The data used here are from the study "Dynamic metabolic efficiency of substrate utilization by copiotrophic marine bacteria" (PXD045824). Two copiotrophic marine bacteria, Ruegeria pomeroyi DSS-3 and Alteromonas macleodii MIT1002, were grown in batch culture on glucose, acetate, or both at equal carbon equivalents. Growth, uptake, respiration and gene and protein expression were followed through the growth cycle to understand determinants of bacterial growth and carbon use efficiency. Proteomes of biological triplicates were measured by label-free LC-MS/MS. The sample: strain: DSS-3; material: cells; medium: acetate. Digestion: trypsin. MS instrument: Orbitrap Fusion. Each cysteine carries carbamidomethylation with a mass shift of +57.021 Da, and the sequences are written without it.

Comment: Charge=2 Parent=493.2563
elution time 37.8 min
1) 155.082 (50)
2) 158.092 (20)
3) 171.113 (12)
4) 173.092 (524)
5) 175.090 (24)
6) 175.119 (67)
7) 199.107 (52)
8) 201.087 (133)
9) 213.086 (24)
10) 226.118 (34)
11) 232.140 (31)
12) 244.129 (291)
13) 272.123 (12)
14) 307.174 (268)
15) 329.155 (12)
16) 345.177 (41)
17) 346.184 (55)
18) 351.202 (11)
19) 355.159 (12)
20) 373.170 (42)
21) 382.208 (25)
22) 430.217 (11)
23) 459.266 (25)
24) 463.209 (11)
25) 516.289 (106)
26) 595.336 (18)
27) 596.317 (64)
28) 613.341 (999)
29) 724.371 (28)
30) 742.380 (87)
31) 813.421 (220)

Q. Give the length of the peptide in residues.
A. Peptide length = 10 residues.

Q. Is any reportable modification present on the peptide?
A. No modifications to list.

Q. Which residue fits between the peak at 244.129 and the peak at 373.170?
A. Delta = 129.041; match: glutamate (E) (residue mass 129.043).

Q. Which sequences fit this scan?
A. {"TAAEPGLNGR": "99%"}

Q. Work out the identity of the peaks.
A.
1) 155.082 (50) b2-H2O+
2) 158.092 (20) y1-NH3+
3) 171.113 (12) internal GL
4) 173.092 (524) b2+
5) 175.090 (24) unassigned
6) 175.119 (67) y1+
7) 199.107 (52) unassigned
8) 201.087 (133) internal AE
9) 213.086 (24) unassigned
10) 226.118 (34) b3-H2O+
11) 232.140 (31) y2+
12) 244.129 (291) b3+
13) 272.123 (12) internal AAE
14) 307.174 (268) y6++
15) 329.155 (12) y3-NH3+
16) 345.177 (41) a4+
17) 346.184 (55) y3+
18) 351.202 (11) unassigned
19) 355.159 (12) b4-H2O+
20) 373.170 (42) b4+
21) 382.208 (25) internal PGLN
22) 430.217 (11) unassigned
23) 459.266 (25) y4+
24) 463.209 (11) unassigned
25) 516.289 (106) y5+
26) 595.336 (18) unassigned
27) 596.317 (64) y6-NH3+
28) 613.341 (999) y6+
29) 724.371 (28) y7-H2O+
30) 742.380 (87) y7+
31) 813.421 (220) y8+

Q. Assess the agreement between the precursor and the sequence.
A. Error -0.8 ppm vs. calculated m/z 493.2567.